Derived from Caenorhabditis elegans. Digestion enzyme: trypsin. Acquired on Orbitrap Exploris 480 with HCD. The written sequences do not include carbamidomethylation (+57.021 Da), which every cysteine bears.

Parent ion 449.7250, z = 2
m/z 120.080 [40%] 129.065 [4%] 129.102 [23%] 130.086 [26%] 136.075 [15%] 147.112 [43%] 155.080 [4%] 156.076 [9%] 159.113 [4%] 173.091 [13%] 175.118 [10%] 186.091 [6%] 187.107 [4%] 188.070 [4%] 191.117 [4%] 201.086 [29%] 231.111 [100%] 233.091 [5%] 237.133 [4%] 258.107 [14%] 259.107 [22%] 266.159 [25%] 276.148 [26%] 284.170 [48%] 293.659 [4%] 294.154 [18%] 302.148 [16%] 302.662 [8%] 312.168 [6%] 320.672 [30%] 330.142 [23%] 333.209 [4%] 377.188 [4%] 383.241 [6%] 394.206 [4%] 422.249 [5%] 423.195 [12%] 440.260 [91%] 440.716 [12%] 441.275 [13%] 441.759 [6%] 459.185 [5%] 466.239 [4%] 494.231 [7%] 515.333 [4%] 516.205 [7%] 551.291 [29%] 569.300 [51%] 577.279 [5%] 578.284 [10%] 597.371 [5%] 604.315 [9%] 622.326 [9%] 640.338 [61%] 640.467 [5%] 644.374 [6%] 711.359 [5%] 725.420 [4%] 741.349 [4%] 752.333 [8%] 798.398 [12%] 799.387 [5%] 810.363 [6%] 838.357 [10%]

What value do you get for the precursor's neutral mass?
Taking the proton mass 1.00728 off the m/z and then multiplying by 2 gives 897.435 Da.

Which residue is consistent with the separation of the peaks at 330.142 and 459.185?
Observed 129.043, residue mass 129.043, matched to glutamate (E).

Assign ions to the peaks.
147.11: y1 +K; 284.17: y2 +H; 383.24: y3 +V; 440.26: y4 +G; 569.30: y5 +E; 640.34: y6 +A; 320.67: y6++; 394.21: y7++ +F; 259.11: b2 +[-18.0106]-EF; 330.14: b3 +A; 459.19: b4 +E; 516.21: b5 +G; 752.33: b7 +VH; 129.10: y1-H2O; 130.09: y1-NH3; 266.16: y2-H2O; 422.25: y4-H2O; 551.29: y5-H2O; 276.15: y5-H2O++; 622.33: y6-H2O; 231.11: a2; 302.15: a3; 440.72: p-H2O++; 173.09: int. AE-CO; 201.09: int. AE; 237.13: int. VH; 258.11: int. AEG; 294.15: int. GVH; 423.20: int. EGVH; 120.08: immonium F

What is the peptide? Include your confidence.
* [-18.0106]-EFAEGVHK	90%

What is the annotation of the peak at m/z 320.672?
m/z 320.672: y6++, the last 6 residues (AEGVHK), charge 2+.

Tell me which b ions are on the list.
b2, b3, b4, b5 and b7.